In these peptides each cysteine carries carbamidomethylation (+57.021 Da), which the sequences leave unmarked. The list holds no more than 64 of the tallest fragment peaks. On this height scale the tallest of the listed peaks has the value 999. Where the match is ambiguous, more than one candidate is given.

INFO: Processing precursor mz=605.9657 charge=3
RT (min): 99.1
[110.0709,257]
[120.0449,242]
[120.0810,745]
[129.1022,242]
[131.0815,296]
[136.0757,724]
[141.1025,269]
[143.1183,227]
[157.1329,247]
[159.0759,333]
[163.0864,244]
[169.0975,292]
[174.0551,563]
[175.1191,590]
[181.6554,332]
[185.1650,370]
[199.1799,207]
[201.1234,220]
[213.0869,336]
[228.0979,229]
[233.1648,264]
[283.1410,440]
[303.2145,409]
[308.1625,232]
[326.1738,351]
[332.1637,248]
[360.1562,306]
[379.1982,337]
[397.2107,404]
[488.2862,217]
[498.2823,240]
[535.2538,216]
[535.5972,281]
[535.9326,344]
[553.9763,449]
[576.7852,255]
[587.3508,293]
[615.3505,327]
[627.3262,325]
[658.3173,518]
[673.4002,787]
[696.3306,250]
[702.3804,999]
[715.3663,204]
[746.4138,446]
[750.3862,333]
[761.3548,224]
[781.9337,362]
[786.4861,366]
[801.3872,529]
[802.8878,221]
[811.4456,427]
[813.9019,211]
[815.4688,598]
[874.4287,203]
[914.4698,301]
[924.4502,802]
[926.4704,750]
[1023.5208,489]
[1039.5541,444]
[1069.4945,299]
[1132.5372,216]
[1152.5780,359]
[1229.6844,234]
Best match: ASSAALYEVGFNHFFR, 90%
Precursor error: +0.7 ppm; Explained intensity: 26%; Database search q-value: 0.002; Taxon: Mycobacterium tuberculosis; Neutral mass: 1814.875 Da
Identified fragments:
imm. H: 110.0709
imm. F: 120.0810
a(2): 131.0815
imm. Y: 136.0757
b(2): 159.0759
y(1): 175.1191
b(3)-H2O: 228.0979
y(9)²⁺: 576.7852
y(10)²⁺: 658.3173
y(12)²⁺: 750.3862
b(9)-H2O: 874.4287
y(7): 924.4502
y(8): 1023.5208
y(9): 1152.5780

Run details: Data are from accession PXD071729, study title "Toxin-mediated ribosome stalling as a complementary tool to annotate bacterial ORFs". Origin (species): Mycobacterium tuberculosis H37Rv. Peptides were produced with trypsin as the protease. MS instrument: Orbitrap Eclipse.